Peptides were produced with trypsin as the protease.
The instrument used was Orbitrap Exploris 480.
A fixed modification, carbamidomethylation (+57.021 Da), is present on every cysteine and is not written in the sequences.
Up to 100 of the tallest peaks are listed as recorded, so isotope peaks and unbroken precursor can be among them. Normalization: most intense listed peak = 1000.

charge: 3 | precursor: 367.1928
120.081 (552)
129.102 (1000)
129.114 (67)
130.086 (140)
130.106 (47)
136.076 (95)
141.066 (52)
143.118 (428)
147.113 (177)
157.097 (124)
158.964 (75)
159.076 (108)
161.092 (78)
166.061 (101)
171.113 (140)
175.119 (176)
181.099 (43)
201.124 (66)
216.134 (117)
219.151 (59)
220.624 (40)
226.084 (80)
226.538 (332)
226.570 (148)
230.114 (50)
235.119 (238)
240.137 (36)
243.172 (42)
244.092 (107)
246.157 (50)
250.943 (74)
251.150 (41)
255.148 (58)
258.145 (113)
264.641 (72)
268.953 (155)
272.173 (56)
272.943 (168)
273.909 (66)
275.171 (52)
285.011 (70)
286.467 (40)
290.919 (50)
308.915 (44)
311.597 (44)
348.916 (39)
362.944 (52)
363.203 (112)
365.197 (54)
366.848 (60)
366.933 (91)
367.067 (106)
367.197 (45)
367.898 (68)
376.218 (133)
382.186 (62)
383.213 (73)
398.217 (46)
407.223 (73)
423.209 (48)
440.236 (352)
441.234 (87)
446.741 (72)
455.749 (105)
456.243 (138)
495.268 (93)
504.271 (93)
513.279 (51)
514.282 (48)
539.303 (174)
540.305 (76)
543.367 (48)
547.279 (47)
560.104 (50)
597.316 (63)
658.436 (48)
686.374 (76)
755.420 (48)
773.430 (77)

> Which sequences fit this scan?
{"AVENFVGHAR": "99%"}

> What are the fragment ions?
- 175.119: y1
- 246.157: y2
- 383.213: y3
- 440.236: y4
- 220.624: y4^2
- 539.303: y5
- 686.374: y6
- 171.113: b2
- 423.209: y4-NH3
- 143.118: a2
- 120.081: imm F
- 129.114: imm R
- 540.305: y5 M+1

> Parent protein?
peptidylprolyl isomerase (DAEQUDRAFT_676131, A0A165MK97, Daedalea quercina), residues 481 to 490; it is shared, with other genes numbering 1.

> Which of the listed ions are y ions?
y1, y2, y3, y4, y5 and y6.

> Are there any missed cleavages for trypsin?
The peptide contains none.

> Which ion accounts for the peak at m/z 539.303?
m/z 539.303 is labelled y5, which refers to the last 5 residues (VGHAR), charge 1+.